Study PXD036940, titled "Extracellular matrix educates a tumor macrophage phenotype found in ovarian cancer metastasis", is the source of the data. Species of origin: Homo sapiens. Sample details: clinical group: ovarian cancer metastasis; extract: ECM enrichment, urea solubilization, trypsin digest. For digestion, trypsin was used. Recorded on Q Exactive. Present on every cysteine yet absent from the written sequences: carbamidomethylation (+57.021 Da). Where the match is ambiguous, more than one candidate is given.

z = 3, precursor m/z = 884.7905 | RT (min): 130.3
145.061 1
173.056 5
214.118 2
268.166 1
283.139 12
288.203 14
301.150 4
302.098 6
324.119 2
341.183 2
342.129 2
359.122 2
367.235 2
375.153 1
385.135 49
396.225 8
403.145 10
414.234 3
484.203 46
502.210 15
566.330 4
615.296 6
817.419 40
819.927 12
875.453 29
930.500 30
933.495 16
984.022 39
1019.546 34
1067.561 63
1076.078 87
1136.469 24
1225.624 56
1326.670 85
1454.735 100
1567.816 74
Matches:
#1 [Carbamyl]-EETVLATVQALQTASHLSQQADLR [0.85]
Mass error: -0.7 ppm
Matched intensity: 95%
Cleavages seen: 16 of 23
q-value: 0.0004
Source protein: Dolichyl-diphosphooligosaccharide--protein glycosyltransferase subunit 2 (RPN2, P04844)
Protein's organism: Homo sapiens
Measured neutral mass: 2651.350 Da
Stretches of unproven order: V8-Q9, A14-S15, S18-D22, L23-R24
Fragment ions: y2 288.203, y7 817.419, y8 930.500, y9 1067.561, y11 1225.624, y13 1454.735, y14 1567.816, y15^2+ 819.927, y17^2+ 933.495, y18^2+ 984.022, y19^2+ 1019.546, y20^2+ 1076.078, b1 173.056, b2 302.098, b3 403.145, b4 502.210, b5 615.296, b12 1326.670, y16-17^2+ 875.453, b3-18 385.135, b4-18 484.203, a1 145.061, a3 375.153, internal QTA-18 283.139, internal QTA 301.150, internal ALQT 414.234